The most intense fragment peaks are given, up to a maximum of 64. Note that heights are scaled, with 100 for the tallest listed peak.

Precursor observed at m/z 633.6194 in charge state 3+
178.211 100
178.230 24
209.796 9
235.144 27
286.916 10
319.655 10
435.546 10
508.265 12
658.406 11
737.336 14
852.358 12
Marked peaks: 235.144 a2+ | 508.265 y3+ | 737.336 y5+ | 852.358 y6+
Plausible peptides:
1. YVENNK[+114.0429]NADNDWFR 0.60
Precursor neutral mass: 1897.836 Da

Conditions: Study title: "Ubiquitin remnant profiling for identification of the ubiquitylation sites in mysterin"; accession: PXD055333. The sample material stems from Homo sapiens. Sample details: strain: HEK293T; material: cells; genotype: mysterin RING finger and ATPase mutant (H4014N/K2426A/K2775A) overexpression; extract: K-ε-GG ubiquitin remnant peptide enrichment. Proteins were proteolysed with trypsin. Precursors were fragmented using HCD; instrument: Orbitrap Fusion Lumos.